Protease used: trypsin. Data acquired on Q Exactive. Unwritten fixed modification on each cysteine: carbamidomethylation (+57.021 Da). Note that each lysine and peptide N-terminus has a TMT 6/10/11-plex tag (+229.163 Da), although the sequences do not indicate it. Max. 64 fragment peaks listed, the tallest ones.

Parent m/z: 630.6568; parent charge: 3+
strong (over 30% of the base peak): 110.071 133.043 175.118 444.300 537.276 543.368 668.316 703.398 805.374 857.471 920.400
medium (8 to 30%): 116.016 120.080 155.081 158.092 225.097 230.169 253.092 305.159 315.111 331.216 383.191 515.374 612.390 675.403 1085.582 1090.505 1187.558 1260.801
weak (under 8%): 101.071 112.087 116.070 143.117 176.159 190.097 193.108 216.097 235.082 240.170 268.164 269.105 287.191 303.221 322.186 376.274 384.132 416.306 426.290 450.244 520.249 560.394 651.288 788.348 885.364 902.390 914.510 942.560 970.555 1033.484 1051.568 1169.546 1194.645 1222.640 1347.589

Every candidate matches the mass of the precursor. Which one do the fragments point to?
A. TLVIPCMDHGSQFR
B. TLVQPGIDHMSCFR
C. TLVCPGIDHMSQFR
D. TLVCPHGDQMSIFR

C, which is TLVCPGIDHMSQFR. Matches among the b and y ions: 8 for A, 6 for B, 19 for C and 9 for D.

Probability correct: 0.99
Annotation:
- 101.071: Imm-Q
- 110.071: Imm-H
- 112.087: Imm-R-NH3
- 120.080: Imm-F
- 133.043: Imm-C(cam)
- 155.081: internal PG
- 158.092: y1-NH3
- 175.118: y1
- 216.097: internal SQ
- 225.097: internal DH-CO
- 230.169: intact tag
- 253.092: internal DH
- 268.164: internal PGI
- 269.105: internal HM
- 303.221: a1
- 305.159: y2-NH3
- 315.111: internal CPG
- 322.186: y2
- 331.216: b1
- 383.191: internal PGID
- 384.132: internal DHM
- 416.306: a2
- 426.290: b2-H2O
- 444.300: b2
- 450.244: y3
- 515.374: a3
- 520.249: y4-NH3
- 537.276: y4
- 543.368: b3
- 651.288: y5-NH3
- 668.316: y5
- 675.403: a4
- 703.398: b4
- 788.348: y6-NH3
- 805.374: y6
- 857.471: b6
- 902.390: y7-H2O
- 920.400: y7
- 942.560: a7
- 970.555: b7
- 1033.484: y8
- 1085.582: b8
- 1090.505: y9
- 1169.546: y10-H2O
- 1187.558: y10
- 1194.645: a9
- 1222.640: b9
- 1347.589: y11